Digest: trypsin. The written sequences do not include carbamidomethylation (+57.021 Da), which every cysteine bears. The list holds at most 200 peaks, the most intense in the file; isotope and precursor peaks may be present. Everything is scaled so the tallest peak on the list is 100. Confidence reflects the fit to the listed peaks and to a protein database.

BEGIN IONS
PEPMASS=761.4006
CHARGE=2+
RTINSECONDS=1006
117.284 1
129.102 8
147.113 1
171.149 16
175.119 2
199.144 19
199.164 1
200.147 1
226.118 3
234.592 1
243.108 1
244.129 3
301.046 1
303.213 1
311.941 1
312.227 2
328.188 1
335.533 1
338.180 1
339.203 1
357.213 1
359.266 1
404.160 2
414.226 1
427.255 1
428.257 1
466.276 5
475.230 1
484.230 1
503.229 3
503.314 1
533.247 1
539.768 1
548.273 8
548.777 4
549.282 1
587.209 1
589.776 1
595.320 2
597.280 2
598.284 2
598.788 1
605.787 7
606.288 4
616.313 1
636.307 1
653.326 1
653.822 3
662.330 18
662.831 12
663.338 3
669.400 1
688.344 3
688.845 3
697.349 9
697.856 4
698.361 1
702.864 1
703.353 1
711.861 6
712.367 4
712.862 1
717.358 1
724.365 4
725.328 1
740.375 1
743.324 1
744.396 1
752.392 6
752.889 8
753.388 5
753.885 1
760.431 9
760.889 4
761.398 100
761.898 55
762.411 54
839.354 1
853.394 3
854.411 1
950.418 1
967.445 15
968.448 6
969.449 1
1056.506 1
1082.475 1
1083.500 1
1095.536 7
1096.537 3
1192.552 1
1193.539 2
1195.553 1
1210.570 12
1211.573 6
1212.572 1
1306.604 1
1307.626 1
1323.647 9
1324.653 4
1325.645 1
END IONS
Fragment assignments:
147.113	y1 +K
303.213	y2 +R
466.276	y3 +Y
595.320	y4 +E
724.365	y5 +E
853.394	y6 +E
967.445	y7 +N
484.230	y7++
1095.536	y8 +K
548.273	y8++
1210.570	y9 +D
605.787	y9++
1323.647	y10 +I
662.330	y10++
711.861	y11++ +V
199.144	b2 +VV
312.227	b3 +I
427.255	b4 +D
669.400	b6 +KN
1056.506	b9 +EEE
688.344	b11++ +YR
129.102	y1-H2O
950.418	y7-NH3
539.768	y8-NH3++
1192.552	y9-H2O
1193.539	y9-NH3
597.280	y9-NH3++
653.326	y10-H2O++
653.822	y10-NH3++
702.864	y11-H2O++
703.353	y11-NH3++
171.149	a2
752.392	prec-H2O++
752.889	prec-NH3++
761.398	prec++
244.129	DK internal
328.188	VID internal
357.213	IDK internal
200.147	b2 isotope
428.257	b4 isotope
548.777	y8++ isotope
549.282	y8++ 2nd isotope
606.288	y9++ isotope
662.831	y10++ isotope
663.338	y10++ 2nd isotope
688.845	b11++ isotope
712.367	y11++ isotope
712.862	y11++ 2nd isotope
753.388	prec-NH3++ isotope
753.885	prec-NH3++ 2nd isotope
761.898	prec++ isotope
968.448	y7 isotope
969.449	y7 2nd isotope
1096.537	y8 isotope
1211.573	y9 isotope
1212.572	y9 2nd isotope
1324.653	y10 isotope
1325.645	y10 2nd isotope
Best candidate: VVIDKNEEEYRK
Probability correct: 0.99
Modifications: none; Chemical formula: C66H108N18O23; Monoisotopic mass: 1520.7835 Da; Precursor error: +2.1 ppm; Backbone bonds with an ion: 11 of 11; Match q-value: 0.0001; Precursor neutral mass: 1520.787 Da; Order taken from the database: none